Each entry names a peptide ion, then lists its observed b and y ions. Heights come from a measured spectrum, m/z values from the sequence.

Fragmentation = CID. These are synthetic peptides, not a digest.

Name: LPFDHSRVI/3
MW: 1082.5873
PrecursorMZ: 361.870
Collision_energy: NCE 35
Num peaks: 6
211.1441 2 b2
306.1848 3 y5++
437.2325 11 y7++
474.3035 2 y4
476.7536 5 b8++
485.7589 100 y8++

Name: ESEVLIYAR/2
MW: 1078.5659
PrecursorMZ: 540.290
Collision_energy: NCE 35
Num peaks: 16
175.1190 2 y1
217.0819 1 b2
246.1561 10 y2
346.1245 6 b3
409.2194 100 y3
432.2529 2 y7++
445.1929 12 b4
475.7689 2 y8++
522.3035 76 y4
558.2770 8 b5
635.3875 58 y5
671.3610 12 b6
734.4559 21 y6
834.4244 3 b7
863.4985 5 y7
905.4615 2 b8

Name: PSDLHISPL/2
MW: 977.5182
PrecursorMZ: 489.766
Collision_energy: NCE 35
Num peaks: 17
185.0921 9 b2
229.1547 100 y2
300.1190 4 b3
316.1867 57 y3
332.1767 2 b6++
375.6927 9 b7++
413.2031 5 b4
424.2191 34 b8++
429.2708 4 y4
550.2620 24 b5
566.3297 9 y5
663.3461 72 b6
679.4138 3 y6
750.3781 94 b7
794.4407 6 y7
847.4308 1 b8
881.4727 6 y8

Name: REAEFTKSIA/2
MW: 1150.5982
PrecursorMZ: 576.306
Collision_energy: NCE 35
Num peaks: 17
203.1390 4 y2
286.1510 3 b2
290.1711 4 y3
357.1881 6 b3
418.2660 10 y4
431.7245 19 b7++
475.2405 67 b8++
486.2307 28 b4
519.3137 10 y5
531.7825 100 b9++
633.2991 33 b5
666.3821 5 y6
734.3468 81 b6
862.4418 100 b7
866.4618 1 y8
949.4738 10 b8
995.5044 1 y9

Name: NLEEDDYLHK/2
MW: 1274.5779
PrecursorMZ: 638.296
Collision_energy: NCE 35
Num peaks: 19
228.1343 20 b2
284.1717 7 y2
357.1768 18 b3
397.2558 5 y3
460.2114 1 y7++
486.2195 5 b4
524.7327 16 y8++
560.3191 18 y4
565.2435 1 b9++
581.2748 25 y9++
601.2464 5 b5
675.3461 15 y5
716.2733 7 b6
790.3730 31 y6
879.3367 3 b7
919.4156 65 y7
992.4207 5 b8
1048.4581 100 y8
1129.4796 13 b9